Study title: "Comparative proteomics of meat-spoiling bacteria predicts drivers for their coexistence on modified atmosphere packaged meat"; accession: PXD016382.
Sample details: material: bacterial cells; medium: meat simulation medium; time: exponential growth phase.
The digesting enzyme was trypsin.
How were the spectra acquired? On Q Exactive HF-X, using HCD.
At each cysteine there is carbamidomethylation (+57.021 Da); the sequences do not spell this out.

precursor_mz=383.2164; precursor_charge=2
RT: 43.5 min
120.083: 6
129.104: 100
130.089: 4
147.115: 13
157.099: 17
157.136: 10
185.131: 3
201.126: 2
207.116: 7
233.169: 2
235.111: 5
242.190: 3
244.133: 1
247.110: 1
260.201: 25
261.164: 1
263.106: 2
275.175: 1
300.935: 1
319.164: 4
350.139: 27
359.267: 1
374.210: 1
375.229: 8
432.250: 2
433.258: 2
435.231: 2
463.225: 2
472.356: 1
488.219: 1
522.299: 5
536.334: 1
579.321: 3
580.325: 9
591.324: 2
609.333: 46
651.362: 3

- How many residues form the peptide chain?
  7 residues in total.

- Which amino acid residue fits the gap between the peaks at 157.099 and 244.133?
  A difference of 87.034 is observed; it matches serine (S), residue mass 87.032.

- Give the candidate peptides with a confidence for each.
  GVSFDLK
Match probability: 99%

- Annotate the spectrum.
  147.115 y1, 260.201 y2, 375.229 y3, 522.299 y4, 609.333 y5, 157.099 b2, 244.133 b3, 130.089 y1-NH3, 242.190 y2-H2O, 591.324 y5-H2O, 488.219 b5-H2O, 129.104 a2, 374.210 precursor-H2O++, 207.116 SF-CO internal, 235.111 SF internal, 263.106 FD internal, 350.139 SFD internal, 463.225 SFDL internal, 120.083 F immonium

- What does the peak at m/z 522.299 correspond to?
  mz=522.299; ion=y4; description=the last 4 residues (FDLK), charge 1+

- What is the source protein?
  ABC transporter ATP-binding protein (MX635_07700, A0AAW8RDT0, Carnobacterium divergens), residues 26 to 32; it is shared, with other genes numbering 2.

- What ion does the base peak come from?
  That peak, m/z 129.104, is a2: the first 2 residues (GV), charge 1+, minus CO.

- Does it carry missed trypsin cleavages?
  Zero.